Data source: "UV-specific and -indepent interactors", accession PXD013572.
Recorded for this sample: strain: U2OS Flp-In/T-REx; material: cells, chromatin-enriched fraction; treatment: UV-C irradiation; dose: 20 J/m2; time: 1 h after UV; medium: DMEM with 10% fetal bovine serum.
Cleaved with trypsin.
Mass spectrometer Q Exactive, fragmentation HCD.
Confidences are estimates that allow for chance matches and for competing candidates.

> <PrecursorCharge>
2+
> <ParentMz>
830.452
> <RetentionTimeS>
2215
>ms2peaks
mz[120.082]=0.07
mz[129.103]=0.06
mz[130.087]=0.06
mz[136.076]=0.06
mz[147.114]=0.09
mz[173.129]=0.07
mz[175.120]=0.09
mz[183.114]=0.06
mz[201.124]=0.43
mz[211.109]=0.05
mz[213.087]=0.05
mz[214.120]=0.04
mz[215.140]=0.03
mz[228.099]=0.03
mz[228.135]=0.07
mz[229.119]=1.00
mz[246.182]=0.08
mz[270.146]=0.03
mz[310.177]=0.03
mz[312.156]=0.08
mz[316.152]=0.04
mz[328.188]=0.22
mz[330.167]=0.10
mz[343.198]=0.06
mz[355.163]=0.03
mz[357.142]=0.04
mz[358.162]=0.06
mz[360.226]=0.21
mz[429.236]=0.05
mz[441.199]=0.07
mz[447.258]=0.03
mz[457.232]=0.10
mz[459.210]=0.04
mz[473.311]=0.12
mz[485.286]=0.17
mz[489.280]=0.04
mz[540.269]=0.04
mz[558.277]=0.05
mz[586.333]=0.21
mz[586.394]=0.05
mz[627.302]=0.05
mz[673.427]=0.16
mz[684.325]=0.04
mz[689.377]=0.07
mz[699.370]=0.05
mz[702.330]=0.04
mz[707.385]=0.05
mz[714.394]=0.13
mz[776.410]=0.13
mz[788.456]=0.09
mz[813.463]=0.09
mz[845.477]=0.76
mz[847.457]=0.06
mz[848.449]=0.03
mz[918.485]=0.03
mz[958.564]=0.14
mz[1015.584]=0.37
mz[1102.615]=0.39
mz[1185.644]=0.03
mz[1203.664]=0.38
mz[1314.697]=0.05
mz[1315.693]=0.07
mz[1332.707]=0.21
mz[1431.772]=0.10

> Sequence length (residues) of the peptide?
The peptide has 16 residues.

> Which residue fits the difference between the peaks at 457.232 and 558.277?
Measured gap 101.045 versus residue mass 101.048: a match to threonine (T).

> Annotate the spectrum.
y1-H2O (129.10) | y1-NH3 (130.09) | y1 (147.11) | a2 (201.12) | b2-H2O (211.11) | int NV (214.12) | int LN (228.14) | b2 (229.12) | y2 (246.18) | b3-H2O (310.18) | int VET-H2O (312.16) | int DSL (316.15) | b3 (328.19) | int VET (330.17) | y3-NH3 (343.20) | int EVE (358.16) | y3 (360.23) | a4 (429.24) | b4 (457.23) | int EVET (459.21) | y4 (473.31) | b5-H2O (540.27) | b5 (558.28) | y5 (586.39) | b6-H2O (627.30) | y6 (673.43) | b7-H2O (684.33) | b7 (702.33) | y14-H2O^2+ (707.39) | y7 (788.46) | y8 (845.48) | y9 (958.56) | y10 (1015.58) | y11 (1102.62) | y12-H2O (1185.64) | y12 (1203.66) | y13-H2O (1314.70) | y13-H2O iso1 (1315.69) | y13 (1332.71) | y14 (1431.77)

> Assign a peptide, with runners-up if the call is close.
VEVETSGIGDSLLNVK
Conf.: confident, 99%

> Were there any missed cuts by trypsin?
None present.

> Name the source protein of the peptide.
Zinc finger CCCH domain-containing protein 11A (ZC3H11A, O75152), residues 620 to 635.